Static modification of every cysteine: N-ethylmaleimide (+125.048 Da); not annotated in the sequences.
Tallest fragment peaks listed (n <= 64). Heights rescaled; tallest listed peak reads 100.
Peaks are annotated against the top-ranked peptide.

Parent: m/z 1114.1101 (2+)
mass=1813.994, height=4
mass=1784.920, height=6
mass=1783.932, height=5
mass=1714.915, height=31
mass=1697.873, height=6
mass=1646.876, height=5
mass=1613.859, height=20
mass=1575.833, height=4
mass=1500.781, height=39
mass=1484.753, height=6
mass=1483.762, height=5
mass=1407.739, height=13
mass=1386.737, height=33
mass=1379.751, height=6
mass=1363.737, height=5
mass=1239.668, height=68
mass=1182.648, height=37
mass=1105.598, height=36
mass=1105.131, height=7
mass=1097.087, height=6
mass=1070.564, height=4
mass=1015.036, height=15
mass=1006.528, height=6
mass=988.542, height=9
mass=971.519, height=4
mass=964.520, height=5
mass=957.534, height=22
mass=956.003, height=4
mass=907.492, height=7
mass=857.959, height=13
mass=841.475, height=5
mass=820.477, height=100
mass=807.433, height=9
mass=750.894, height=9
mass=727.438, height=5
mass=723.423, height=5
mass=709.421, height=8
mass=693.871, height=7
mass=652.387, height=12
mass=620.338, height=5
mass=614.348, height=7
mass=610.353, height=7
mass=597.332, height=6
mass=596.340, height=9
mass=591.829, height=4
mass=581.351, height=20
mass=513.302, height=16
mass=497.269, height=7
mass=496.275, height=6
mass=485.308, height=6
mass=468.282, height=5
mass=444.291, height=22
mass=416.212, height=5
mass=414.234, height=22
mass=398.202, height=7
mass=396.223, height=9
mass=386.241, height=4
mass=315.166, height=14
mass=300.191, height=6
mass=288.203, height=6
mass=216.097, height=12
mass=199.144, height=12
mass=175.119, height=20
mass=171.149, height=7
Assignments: 171.149: a2, 175.119: y1, 199.144: b2, 216.097: int(TN), 288.203: y2, 300.191: b3, 315.166: int(VTN), 386.241: a4, 396.223: b4-H2O, 414.234: b4, 416.212: int(TNVT), 444.291: y4, 485.308: a5, 496.275: b5-NH3, 513.302: b5, 581.351: y5, 591.829: y11++, 596.340: b6-H2O, 597.332: b6-NH3, 614.348: b6, 620.338: y12++, 652.387: y6, 693.871: y13++, 709.421: b7-H2O, 723.423: y7, 727.438: b7, 750.894: y14++, 807.433: y15++, 820.477: y8, 841.475: b8, 857.959: y16++, 907.492: y17++, 956.003: y18-NH3++, 957.534: y9, 964.520: y18++, 971.519: b9-NH3, 988.542: b9, 1006.528: y19-NH3++, 1015.036: y19++, 1105.598: precursor-NH3++, 1182.648: y11, 1239.668: y12, 1386.737: y13, 1407.739: b13, 1483.762: y14-NH3, 1484.753: y14-NH3 iso1, 1500.781: y14, 1575.833: b15, 1613.859: y15, 1646.876: b16, 1697.873: y16-NH3, 1714.915: y16, 1783.932: b17, 1784.920: b17 iso1, 1813.994: y17
Peptide matches: {"VVTNVTLNFGPQHPAAHGVLR": 0.99}
Mods: none
Chemical formula: C100H159N31O27
Monoisotopic mass: 2226.2022 Da
Error: +1.6 ppm
Cleavages seen: 17 of 20
Measured neutral mass: 2226.206 Da

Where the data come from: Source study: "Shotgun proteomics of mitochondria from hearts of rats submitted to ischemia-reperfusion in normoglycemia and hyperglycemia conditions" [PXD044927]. Source organism: Rattus norvegicus. Conditions of this sample: material: cardiac mitochondria; treatment: ex vivo ischemia-reperfusion; medium: hyperglycemic Krebs-Henseleit buffer. Digestion enzyme: trypsin. The experiment used Q Exactive HF as its mass spectrometer.